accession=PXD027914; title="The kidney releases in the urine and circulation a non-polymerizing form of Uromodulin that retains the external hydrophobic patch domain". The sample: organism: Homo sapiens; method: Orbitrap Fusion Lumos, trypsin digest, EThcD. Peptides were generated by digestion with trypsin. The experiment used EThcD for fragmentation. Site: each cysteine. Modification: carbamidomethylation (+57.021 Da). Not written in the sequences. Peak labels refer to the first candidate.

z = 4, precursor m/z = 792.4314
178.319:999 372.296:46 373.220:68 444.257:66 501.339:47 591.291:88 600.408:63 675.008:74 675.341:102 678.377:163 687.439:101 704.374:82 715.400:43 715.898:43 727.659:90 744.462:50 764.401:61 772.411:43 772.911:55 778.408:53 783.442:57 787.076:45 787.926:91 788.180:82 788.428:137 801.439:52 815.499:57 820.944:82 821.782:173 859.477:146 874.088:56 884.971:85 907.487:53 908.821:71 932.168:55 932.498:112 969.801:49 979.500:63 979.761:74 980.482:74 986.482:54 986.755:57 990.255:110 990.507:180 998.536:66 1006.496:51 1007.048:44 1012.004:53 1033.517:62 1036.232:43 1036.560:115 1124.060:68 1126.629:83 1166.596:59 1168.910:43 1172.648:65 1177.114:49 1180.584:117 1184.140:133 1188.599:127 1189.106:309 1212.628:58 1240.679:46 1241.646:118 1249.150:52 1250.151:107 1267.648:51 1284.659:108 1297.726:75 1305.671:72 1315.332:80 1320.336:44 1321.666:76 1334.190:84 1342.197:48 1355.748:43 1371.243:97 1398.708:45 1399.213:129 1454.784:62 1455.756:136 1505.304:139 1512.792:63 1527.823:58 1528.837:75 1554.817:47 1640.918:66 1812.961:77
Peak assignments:
y3 +PTR: 373.220
y4 +A: 444.257
y5 +M(+15.99): 591.291
y6 +L: 704.374
y14 2+: 772.411
y23 2+: 1249.150
y25 2+ +VS: 1342.197
z7: 801.439
z12: 1355.748
z12 2+: 678.377
z14 2+ +DG: 764.401
z15 2+ +L: 820.944
z16 2+ +Q: 884.971
z18 2+ +NI: 998.536
z21 2+ +DIE: 1177.114
z22 2+ +A: 1212.628
z24 2+ +SG: 1284.659
z25 2+ +V: 1334.190
z26 2+ +E: 1398.708
b23 3+: 821.782
b24 3+ +L: 859.477
b26 3+ +M(+15.99)A: 932.168
c3 +KII: 372.296
c4 +E: 501.339
c5 +V: 600.408
c6 +S: 687.439
c7 +G: 744.462
c8 +A: 815.499
c11 +DIE: 1172.648
c14 +NIQ: 1527.823
c15 +L: 1640.918
c17 +DG: 1812.961
c21 2+: 1126.629
c22 2+ +D: 1184.140
c23 2+ +L: 1240.679
c27 2+: 1454.784
c28 2+ +T: 1505.304
parent-H2O 4+: 787.926
parent-NH3 4+: 788.180
y14 2+ 13C: 772.911
parent-NH3 4+ 13C: 788.428
b26 3+ 13C: 932.498
z26 2+ 13C: 1399.213
c14 13C: 1528.837
Candidate: KIIEVSGADIENIQLDGKPLTDLLM(+15.99)APTR - 99%
Chemical formula: C138H236N36O46S
Calculated monoisotopic mass: 3165.6955 Da
Precursor mass error: +0.3 ppm
Share of listed intensity explained: 44%
Precursor neutral mass: 3165.696 Da
Stretches of unproven order: K1-I3, D9-E11, N12-I13, D16-G17, K18-T21